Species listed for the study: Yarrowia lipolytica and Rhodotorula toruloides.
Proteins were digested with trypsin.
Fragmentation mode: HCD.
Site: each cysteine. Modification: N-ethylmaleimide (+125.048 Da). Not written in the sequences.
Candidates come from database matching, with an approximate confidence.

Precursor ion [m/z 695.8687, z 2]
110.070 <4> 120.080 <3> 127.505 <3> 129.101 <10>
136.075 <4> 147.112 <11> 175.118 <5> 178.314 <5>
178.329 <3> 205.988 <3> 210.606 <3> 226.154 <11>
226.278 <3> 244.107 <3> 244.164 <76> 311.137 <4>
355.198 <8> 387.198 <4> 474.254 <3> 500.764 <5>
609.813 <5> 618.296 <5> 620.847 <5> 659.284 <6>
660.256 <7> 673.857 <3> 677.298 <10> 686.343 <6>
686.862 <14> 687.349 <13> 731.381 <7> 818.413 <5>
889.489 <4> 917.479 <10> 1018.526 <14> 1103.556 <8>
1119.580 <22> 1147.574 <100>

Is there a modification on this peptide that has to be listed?
Modifications to report: none.

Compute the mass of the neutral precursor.
The calculation (m/z − 1.00728) × 2 returns 1389.723 Da.

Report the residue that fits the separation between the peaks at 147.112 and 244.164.
The spacing of 97.052 matches proline (P), whose residue mass is 97.053.

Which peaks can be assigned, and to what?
{"1147.57": "b10", "244.16": "y2", "1119.58": "a10", "1018.53": "b9", "686.86": "precursor-H2O^2", "687.35": "precursor-NH3^2", "226.15": "y2-H2O", "147.11": "y1", "917.48": "b8", "129.10": "y1-H2O", "355.20": "y3-H2O", "731.38": "b6", "618.30": "b5", "818.41": "b7", "500.76": "b9-H2O^2", "889.49": "a8", "474.25": "y4", "120.08": "Imm-F"}

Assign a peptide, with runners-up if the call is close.
RFGQELSVTEPK (0.99)